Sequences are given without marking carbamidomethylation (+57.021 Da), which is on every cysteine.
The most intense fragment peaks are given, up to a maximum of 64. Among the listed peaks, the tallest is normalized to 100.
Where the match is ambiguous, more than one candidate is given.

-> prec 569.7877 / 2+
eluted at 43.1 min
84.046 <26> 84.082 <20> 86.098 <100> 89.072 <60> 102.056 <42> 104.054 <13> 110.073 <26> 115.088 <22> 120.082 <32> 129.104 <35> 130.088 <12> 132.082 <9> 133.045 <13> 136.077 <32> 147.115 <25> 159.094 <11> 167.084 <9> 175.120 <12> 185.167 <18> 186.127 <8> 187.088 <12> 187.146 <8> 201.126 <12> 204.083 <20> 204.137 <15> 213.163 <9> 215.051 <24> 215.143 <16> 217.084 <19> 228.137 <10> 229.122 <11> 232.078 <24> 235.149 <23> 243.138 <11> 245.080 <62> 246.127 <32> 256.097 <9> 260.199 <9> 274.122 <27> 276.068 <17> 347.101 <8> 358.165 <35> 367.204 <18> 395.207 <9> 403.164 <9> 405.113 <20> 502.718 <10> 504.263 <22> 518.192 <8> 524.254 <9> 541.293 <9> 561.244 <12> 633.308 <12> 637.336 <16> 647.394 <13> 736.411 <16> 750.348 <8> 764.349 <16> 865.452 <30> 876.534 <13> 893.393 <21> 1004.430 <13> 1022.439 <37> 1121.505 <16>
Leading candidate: SWEVIEGYR
Confidence: 90%
Modified residues: none; Chemical formula: C52H75N13O16; Theoretical neutral mass: 1137.5455 Da; Precursor mass error: +13.5 ppm; Intensity explained: 29%; Backbone bonds with an ion: 6 of 8; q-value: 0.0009; Measured neutral mass: 1137.561 Da; Peptide ends: one end was not made by the enzyme; Order not shown by the fragments: S1-W2, G7-Y8
Fragment ions: 86.098 immonium L/I, 102.056 immonium E, 136.077 immonium Y, 246.127 a2, 865.452 y7, 274.122 b2, 84.046 immonium E-H2O, 736.411 y6, 637.336 y5, 175.120 y1, 159.094 immonium W, 403.164 b3, 524.254 y4, 395.207 y3

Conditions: The analysed material came from Homo sapiens. Sample conditions: strain: HK-2; material: cells; treatment: sodium oxalate. Proteins were digested with trypsin. The fragmentation method was HCD, and the measurements were made on Q Exactive.